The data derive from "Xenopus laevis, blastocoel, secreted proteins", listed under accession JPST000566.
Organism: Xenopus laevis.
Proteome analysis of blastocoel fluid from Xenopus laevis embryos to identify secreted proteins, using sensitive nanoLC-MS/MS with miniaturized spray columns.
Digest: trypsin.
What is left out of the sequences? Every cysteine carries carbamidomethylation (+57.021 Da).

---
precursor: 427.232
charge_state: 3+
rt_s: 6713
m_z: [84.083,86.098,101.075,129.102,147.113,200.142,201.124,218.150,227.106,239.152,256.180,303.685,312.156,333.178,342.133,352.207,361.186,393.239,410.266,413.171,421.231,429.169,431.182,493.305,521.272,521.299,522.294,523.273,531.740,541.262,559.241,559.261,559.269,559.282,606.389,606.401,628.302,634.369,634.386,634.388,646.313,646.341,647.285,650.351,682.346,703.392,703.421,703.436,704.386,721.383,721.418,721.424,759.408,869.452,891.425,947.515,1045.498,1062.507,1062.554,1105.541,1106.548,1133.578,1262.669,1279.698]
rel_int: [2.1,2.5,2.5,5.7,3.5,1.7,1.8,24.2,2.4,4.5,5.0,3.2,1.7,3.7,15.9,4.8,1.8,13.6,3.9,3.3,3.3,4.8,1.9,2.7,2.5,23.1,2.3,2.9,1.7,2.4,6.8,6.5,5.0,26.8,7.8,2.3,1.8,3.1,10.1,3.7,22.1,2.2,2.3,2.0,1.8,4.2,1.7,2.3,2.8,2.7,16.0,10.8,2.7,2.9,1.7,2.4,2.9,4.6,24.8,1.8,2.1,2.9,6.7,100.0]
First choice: VRHQLSPEDAK
Chance of being right: 0.99
Modified residues: none; Theoretical neutral mass: 1278.6680 Da; Share of listed intensity explained: 75%; Precursor neutral mass: 1278.674 Da; Residues whose order the peaks leave open: V1-R2, P7-E8
Identified fragments: 84.083 imm. K-NH3; 86.098 imm. L/I; 101.075 imm. Q; 129.102 y1-H2O; 147.113 y1; 200.142 y2-H2O; 201.124 y2-NH3; 218.150 y2; 227.106 int(PE); 239.152 b2-NH3; 256.180 b2; 333.178 y3; 342.133 int(PED); 352.207 b6-H2O++; 393.239 b3; 413.171 int(PEDA); 421.231 parent-H2O+++; 429.169 int(SPED); 493.305 a4; 521.299 b4; 522.294 b4 13C; 541.262 y5-H2O; 559.269 y5; 606.389 a5; 628.302 y6-H2O; 634.386 b5; 646.313 y6; 704.386 b6-NH3; 721.418 b6; 759.408 y7; 869.452 y8-H2O; 947.515 b8; 1045.498 b9-NH3; 1062.554 b9; 1133.578 b10; 1279.698 parent